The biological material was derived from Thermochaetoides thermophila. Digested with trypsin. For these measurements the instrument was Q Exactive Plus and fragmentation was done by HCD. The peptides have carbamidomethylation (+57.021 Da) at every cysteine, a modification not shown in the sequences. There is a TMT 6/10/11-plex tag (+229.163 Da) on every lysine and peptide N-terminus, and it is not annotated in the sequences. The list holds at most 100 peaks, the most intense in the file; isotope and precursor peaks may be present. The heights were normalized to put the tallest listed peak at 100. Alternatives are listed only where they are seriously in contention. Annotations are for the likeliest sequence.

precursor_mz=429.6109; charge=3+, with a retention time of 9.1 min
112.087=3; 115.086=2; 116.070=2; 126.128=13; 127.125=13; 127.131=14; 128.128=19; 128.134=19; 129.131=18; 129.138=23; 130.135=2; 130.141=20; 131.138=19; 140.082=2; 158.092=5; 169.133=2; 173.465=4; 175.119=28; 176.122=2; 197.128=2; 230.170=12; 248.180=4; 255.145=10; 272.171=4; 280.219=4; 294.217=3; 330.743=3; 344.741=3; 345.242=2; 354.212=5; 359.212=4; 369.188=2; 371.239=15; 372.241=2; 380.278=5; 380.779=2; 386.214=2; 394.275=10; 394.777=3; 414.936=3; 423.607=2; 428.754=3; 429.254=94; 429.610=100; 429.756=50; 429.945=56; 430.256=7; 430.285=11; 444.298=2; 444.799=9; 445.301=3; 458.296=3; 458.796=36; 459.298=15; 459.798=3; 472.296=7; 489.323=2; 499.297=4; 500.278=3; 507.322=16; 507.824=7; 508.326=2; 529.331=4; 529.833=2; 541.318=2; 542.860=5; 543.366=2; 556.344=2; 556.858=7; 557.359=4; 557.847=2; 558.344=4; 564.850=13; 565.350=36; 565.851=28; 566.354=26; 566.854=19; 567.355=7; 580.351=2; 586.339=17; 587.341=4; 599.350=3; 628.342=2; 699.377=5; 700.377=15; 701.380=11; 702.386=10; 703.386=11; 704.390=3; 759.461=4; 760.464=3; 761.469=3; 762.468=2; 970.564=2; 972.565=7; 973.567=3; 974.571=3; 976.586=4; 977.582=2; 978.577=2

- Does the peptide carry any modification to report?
  No modification to report.

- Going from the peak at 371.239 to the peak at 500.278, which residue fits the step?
  The two peaks differ by 129.039; this matches glutamate (E), residue mass 129.043.

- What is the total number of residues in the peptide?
  It contains 7 residues.

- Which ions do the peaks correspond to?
  y1 +R	175.119
y3 +PV	371.239
y4 +E	500.278
y5 +V	599.350
b1++ +K	294.217
b2++ +T	344.741
b3++ +V	394.275
b4++ +E	458.796
b5++ +P	507.322
b6++ +V	556.858
y1-NH3	158.092
y3-NH3	354.212
precursor-H2O+++	423.607
precursor+++	429.610
immonium R-NH3	112.087
intact tag	230.170
reporter ion	126.128
reporter ion	127.125
reporter ion	127.131
reporter ion	128.128
reporter ion	128.134
reporter ion	129.131
reporter ion	129.138
reporter ion	130.135
reporter ion	130.141
reporter ion	131.138
y1 isotope	176.122
b2++ isotope	345.242
y3 isotope	372.241
b3++ isotope	394.777
precursor+++ isotope	429.945
b4++ isotope	459.298
b4++ 2nd isotope	459.798
b5++ isotope	507.824
b5++ 2nd isotope	508.326
b6++ isotope	557.359

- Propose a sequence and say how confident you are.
  KTVEPVR (0.99)

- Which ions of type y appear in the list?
  y1, y3, y4 and y5.

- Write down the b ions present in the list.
  b1, b2, b3, b4, b5 and b6.

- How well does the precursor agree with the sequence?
  Calc. m/z 429.6114, error -1.2 ppm.

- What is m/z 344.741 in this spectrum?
  Peak at m/z 344.741, assigned b2++: the first 2 residues (KT), charge 2+.